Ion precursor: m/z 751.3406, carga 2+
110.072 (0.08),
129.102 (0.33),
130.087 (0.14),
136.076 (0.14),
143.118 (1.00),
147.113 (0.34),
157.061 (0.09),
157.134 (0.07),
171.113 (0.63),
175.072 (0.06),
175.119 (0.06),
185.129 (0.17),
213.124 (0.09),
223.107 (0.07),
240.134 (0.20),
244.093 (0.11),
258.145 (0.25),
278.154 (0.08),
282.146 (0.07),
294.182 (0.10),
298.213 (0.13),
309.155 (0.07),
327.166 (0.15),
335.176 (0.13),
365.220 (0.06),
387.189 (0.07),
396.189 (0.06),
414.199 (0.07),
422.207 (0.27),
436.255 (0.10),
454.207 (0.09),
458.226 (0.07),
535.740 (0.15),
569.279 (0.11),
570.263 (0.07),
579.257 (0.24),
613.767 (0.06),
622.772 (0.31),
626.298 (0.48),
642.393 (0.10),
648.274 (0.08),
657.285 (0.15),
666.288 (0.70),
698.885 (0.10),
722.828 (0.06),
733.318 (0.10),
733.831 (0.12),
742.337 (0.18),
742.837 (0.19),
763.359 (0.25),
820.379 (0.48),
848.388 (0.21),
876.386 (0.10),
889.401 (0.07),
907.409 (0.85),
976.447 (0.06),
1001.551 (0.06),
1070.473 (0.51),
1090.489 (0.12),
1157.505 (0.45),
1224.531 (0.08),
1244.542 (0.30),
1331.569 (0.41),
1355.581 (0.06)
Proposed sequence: GLSSSYSGHGFSGMK
Confidence in the match: 99%
Mass error: -0.1 ppm; Explained intensity: 83%; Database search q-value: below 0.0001; Neutral mass: 1500.667 Da; Order not shown by the fragments: none
Annotated peaks:
- y1 +K, 147.11
- y2 +M, 278.15
- y3 +G, 335.18
- y4 +S, 422.21
- y5 +F, 569.28
- y6 +G, 626.30
- y7 +H, 763.36
- y8 +G, 820.38
- y9 +S, 907.41
- y9²⁺, 454.21
- y10 +Y, 1070.47
- y10²⁺, 535.74
- y11 +S, 1157.51
- y11²⁺, 579.26
- y12 +S, 1244.54
- y12²⁺, 622.77
- y13 +S, 1331.57
- y13²⁺, 666.29
- y14²⁺ +L, 722.83
- b2 +GL, 171.11
- b3 +S, 258.15
- b9, 876.39
- b13, 1224.53
- b14 +M, 1355.58
- y1-H2O, 129.10
- y1-NH3, 130.09
- y9-H2O, 889.40
- y12-H2O²⁺, 613.77
- y13-H2O²⁺, 657.29
- b3-H2O, 240.13
- b4-H2O, 327.17
- b5-H2O, 414.20
- a2, 143.12
- a9, 848.39
- parent-H2O²⁺, 742.34
- int. SS-H2O, 157.06
- int. SS, 175.07
- immonium H, 110.07
- immonium Y, 136.08
- parent-H2O²⁺+i, 742.84

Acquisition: Taxon: Photorhabdus laumondii. Digestion was done with trypsin. Which instrument? Q Exactive.